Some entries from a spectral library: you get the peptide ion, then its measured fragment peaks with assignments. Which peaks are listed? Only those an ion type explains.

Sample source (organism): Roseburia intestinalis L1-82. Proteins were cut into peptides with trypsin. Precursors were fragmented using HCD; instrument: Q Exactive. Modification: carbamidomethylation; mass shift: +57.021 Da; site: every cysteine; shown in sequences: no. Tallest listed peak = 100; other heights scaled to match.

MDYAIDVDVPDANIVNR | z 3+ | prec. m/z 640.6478
136.0757(26) immonium Y
157.1334(5) internal-AI-28
175.1189(19) y1
185.0921(13) internal-PD-28
185.1283(5) internal-AI
185.1648(9) internal-IV-28
187.1076(16) internal-DV-28
201.1233(22) internal-ID-28
207.1127(5) internal-YA-28
213.0869(27) internal-PD
213.1597(9) internal-IV
215.1026(15) internal-DV
219.0797(4) a2
229.1183(20) internal-ID
235.1075(11) internal-YA
247.0746(19) b2
251.1025(5) internal-DY-28
272.1355(5) y2-17
279.0972(7) internal-DY
284.1239(16) internal-PDA
289.1618(10) y2
300.1552(12) internal-AID
330.1295(11) internal-DVD
348.1917(4) internal-YAI
350.1346(17) internal-DYA
371.2025(5) y3-17
383.1910(5) internal-VPDA
388.2301(30) y3
398.1668(11) internal-PDAN
410.1378(30) b3
441.2281(5) y8-17^2+
443.2139(7) internal-IDVD
449.7408(39) y8^2+
453.1803(4) a4
463.2188(11) internal-DYAI
481.1754(29) b4
501.3144(15) y4
511.2515(5) internal-PDANI
566.2628(4) a5
594.2588(10) b5
615.3568(18) y5
686.3940(47) y6
709.2855(13) b6
784.3938(4) y7-17
801.4207(38) y7
881.4457(5) y8-17
898.4739(100) y8
923.3851(4) b8
1112.5654(4) y10
Estimated confidence: almost certain

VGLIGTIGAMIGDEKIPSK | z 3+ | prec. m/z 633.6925
147.1126(27) y1
157.0971(25) b2
234.1447(15) y2
242.1496(13) internal-IGA
254.1498(16) internal-IGT-18
260.1063(12) internal-GAM
270.1809(65) b3
272.1596(13) internal-IGT
313.1866(11) y3-18
329.1823(7) internal-GTIG
331.1972(100) y3
341.2181(8) internal-GLIG
373.1913(7) internal-IGAM
430.1915(8) internal-GDEK
444.2811(11) y4
623.3295(9) y12^2+
701.4196(7) y6
758.9058(14) y15^2+
816.4477(7) y7
873.4677(37) y8
986.5522(21) y9
1117.5930(15) y10
1188.6261(11) y11
1245.6497(22) y12
Estimated confidence: almost certain

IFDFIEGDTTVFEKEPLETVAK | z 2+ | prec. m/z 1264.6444
183.1492(7) internal-PL-28
200.1394(6) y2-18
201.1234(7) y2-17
211.1441(8) internal-PL
215.1389(6) internal-IE-28
218.1498(22) y2
231.0978(5) internal-ET
233.1646(33) a2
235.1074(14) internal-FD-28
240.1334(7) internal-EK-18
243.1340(8) internal-IE
258.1447(4) internal-EK
261.1595(32) b2
263.1024(23) internal-FD
317.2180(11) y3
340.1857(8) internal-EPL
376.1863(100) b3
390.2021(4) internal-FIE
410.1708(21) internal-FDF
418.2660(17) y4
441.2329(6) internal-PLET
495.2603(37) a4
505.2295(7) internal-DFIE
523.2553(36) b4
534.2576(5) internal-FEKE
540.3033(4) internal-PLETV
547.3091(7) y5
608.3449(9) a5
611.3428(3) internal-PLETVA
636.3449(7) b5
757.4448(44) y7
765.3820(4) b6
868.4748(5) y8-18
886.4900(15) y8
937.4264(4) b8
946.9768(5) y17^2+
1014.5858(11) y9
1077.0541(4) y19^2+
1121.5129(4) b10-18
1122.5172(4) b10-18 13C
1134.5690(6) y20^2+
1143.6251(12) y10
1255.6349(5) precursor-18^2+
1290.6967(26) y11
1389.7595(10) y12
1490.8077(11) y13
1591.8558(11) y14
1706.8763(5) y15
1746.8844(5) y16-17
1763.9076(22) y16
1771.8408(8) b15
1874.9396(6) y17-18
1875.9487(8) y17-18 13C
1892.9467(25) y17
2006.0186(5) y18
2007.0289(7) y18 13C
Estimated confidence: almost certain

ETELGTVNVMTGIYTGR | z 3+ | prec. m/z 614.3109
131.0815(4) internal-GT-28
136.0757(41) immonium Y
143.1178(13) internal-LG-28
158.0924(12) y1-17
159.0763(17) internal-GT
171.1127(12) internal-LG
173.1284(11) internal-TV-28
175.1189(24) y1
183.1127(5) internal-TV-18
186.1238(17) internal-VN-28
201.1233(16) internal-TV
203.1026(9) a2
213.0867(19) b2-18
214.1186(26) internal-VN
215.1390(20) internal-EL-28
231.0974(12) b2
232.1402(11) y2
233.0950(10) internal-MT
240.1341(10) internal-GTV-18
243.1337(11) internal-EL
254.1499(7) internal-LGT-18
258.1451(4) internal-GTV
265.1181(4) internal-YT
272.1597(4) internal-LGT
333.1879(29) y3
342.1295(22) b3-18
360.1400(14) b3
372.1885(4) internal-GTVN
375.2042(4) y7-18^2+
455.2122(7) b4-18
496.2515(68) y4
609.3339(19) y5
631.2932(8) b6
666.3561(86) y6
712.3518(11) b7-18
767.4047(100) y7
826.3960(11) b8-18
844.4053(11) b8
880.4376(16) y8-18
898.4446(58) y8
925.4617(13) b9-18
943.4747(11) b9
997.5105(10) y9
1094.5382(4) y10-17
1111.5574(4) y10
Estimated confidence: almost certain